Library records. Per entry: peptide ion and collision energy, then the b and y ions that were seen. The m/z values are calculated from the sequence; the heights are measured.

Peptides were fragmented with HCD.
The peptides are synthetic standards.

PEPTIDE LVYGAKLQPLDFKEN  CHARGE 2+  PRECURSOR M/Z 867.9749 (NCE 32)
133.061	6	y(1)
213.160	88	b(2)
262.103	13	y(2)
376.223	8	b(3)
390.198	78	y(3)
433.245	18	b(4)
485.790	2	b(9)++
504.282	30	b(5)
537.267	61	y(4)
599.845	4	b(11)++
616.338	8	y(10)++
632.377	27	b(6)
651.856	4	y(11)++
652.294	23	y(5)
680.367	8	y(12)++
737.427	1	b(13)++
745.461	61	b(7)
761.899	37	y(13)++
765.378	5	y(6)
801.948	32	b(14)++
862.430	100	y(7)
873.519	89	b(8)
970.572	16	b(9)
990.489	8	y(8)
1083.656	15	b(10)
1103.573	16	y(9)
1198.683	44	b(11)
1231.668	13	y(10)
1302.705	6	y(11)
1345.751	17	b(12)
1359.727	18	y(12)
1473.846	4	b(13)
1522.790	21	y(13)

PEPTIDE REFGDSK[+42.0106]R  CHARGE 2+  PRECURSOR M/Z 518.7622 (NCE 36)
175.119	59	y(1)
286.151	10	b(2)
345.224	6	y(2)
432.257	100	y(3)
490.241	7	b(4)
547.283	3	y(4)
604.305	15	y(5)
605.268	96	b(5)
692.300	35	b(6)
751.373	40	y(6)
862.405	27	b(7)
880.416	42	y(7)

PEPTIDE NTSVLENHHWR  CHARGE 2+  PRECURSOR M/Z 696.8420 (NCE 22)
175.119	55	y(1)
216.098	48	b(2)
303.130	12	b(3)
361.198	74	y(2)
402.198	37	b(4)
496.246	12	y(7)++
498.257	54	y(3)
515.282	18	b(5)
545.781	36	y(8)++
589.297	89	y(9)++
635.316	32	y(4)
639.821	53	y(10)++
644.325	18	b(6)
749.359	55	y(5)
878.402	58	y(6)
895.427	35	b(8)
991.486	100	y(7)
1032.486	53	b(9)
1090.554	28	y(8)
1177.586	23	y(9)
1218.565	16	b(10)

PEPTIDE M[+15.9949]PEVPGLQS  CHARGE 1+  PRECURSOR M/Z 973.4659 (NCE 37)
106.050	2	y(1)
234.108	24	y(2)
245.095	86	b(2)
347.193	5	y(3)
374.138	100	b(3)
473.206	10	b(4)
501.267	66	y(5)
600.335	5	y(6)

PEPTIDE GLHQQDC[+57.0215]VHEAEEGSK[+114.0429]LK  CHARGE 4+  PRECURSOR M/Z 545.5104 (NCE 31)
147.113	19	y(1)
171.113	1	b(2)
260.197	26	y(2)
282.648	1	b(5)++
295.187	18	y(4)++
308.172	17	b(3)
323.698	7	y(5)++
340.162	6	b(6)++
402.177	4	b(10)+++
420.177	2	b(7)++
425.856	2	b(11)+++
436.230	7	b(4)
468.870	5	b(12)+++
502.335	24	y(3)
511.884	2	b(13)+++
538.241	18	b(9)++
539.251	5	y(13)+++
564.289	6	b(5)
589.367	42	y(4)
602.762	35	b(10)++
621.310	7	y(10)++
638.280	56	b(11)++
646.388	38	y(5)
670.310	2	y(16)+++
679.316	9	b(6)
702.802	100	b(12)++
708.004	18	y(17)+++
767.323	24	b(13)++
775.431	8	y(6)
795.834	18	b(14)++
808.373	2	y(13)++
839.346	11	b(7)
938.415	7	b(8)
1075.474	2	b(9)

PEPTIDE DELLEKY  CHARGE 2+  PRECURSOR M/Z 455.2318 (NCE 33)
182.081	30	y(1)
245.077	100	b(2)
276.655	2	y(4)++
310.176	63	y(2)
333.197	2	y(5)++
358.161	16	b(3)
439.219	28	y(3)
471.245	2	b(4)
552.303	36	y(4)
665.387	33	y(5)
728.383	3	b(6)

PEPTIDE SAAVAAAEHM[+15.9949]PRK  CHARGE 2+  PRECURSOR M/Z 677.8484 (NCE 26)
230.114	73	b(3)
329.182	57	b(4)
400.219	32	b(5)
400.267	42	y(3)
471.256	16	b(6)
478.243	25	y(8)++
513.761	40	y(9)++
542.293	15	b(7)
547.302	20	y(4)
563.295	57	y(10)++
598.814	52	y(11)++
604.796	17	b(12)++
684.361	36	y(5)
808.395	19	b(9)
813.404	37	y(6)
884.441	76	y(7)
955.478	91	y(8)
1026.515	100	y(9)

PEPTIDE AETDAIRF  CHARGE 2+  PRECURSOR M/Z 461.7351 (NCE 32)
166.086	3	y(1)
201.087	35	b(2)
302.135	2	b(3)
322.187	15	y(2)
361.695	1	y(6)++
435.271	17	y(3)
506.309	53	y(4)
621.336	40	y(5)
722.383	100	y(6)
757.384	1	b(7)
851.426	6	y(7)

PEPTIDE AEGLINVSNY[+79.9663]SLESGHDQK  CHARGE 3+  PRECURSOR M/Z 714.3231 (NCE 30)
147.113	9	y(1)
201.087	55	b(2)
258.108	100	b(3)
275.171	36	y(2)
371.193	35	b(4)
390.198	11	y(3)
584.279	28	y(5)
671.311	60	y(6)
679.275	12	y(11)++
722.791	88	y(12)++
772.325	28	y(13)++
800.353	41	y(7)
829.346	60	y(14)++
885.888	48	y(15)++
913.437	25	y(8)
970.941	9	y(17)++
1000.469	41	y(9)
1243.499	10	y(10)
1357.542	8	y(11)
1444.574	29	y(12)

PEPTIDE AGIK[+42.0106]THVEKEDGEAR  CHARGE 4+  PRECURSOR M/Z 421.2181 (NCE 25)
129.066	7	b(2)
246.156	6	y(2)
390.523	1	y(10)+++
402.696	4	y(7)++
424.206	7	y(11)+++
432.220	7	y(4)
467.217	4	y(8)++
480.907	49	y(12)+++
516.751	6	y(9)++
518.602	42	y(13)+++
537.609	100	y(14)+++
547.247	7	y(5)
585.281	8	y(10)++
635.805	20	y(11)++
676.290	5	y(6)
720.857	29	y(12)++
804.385	1	y(7)
933.427	1	y(8)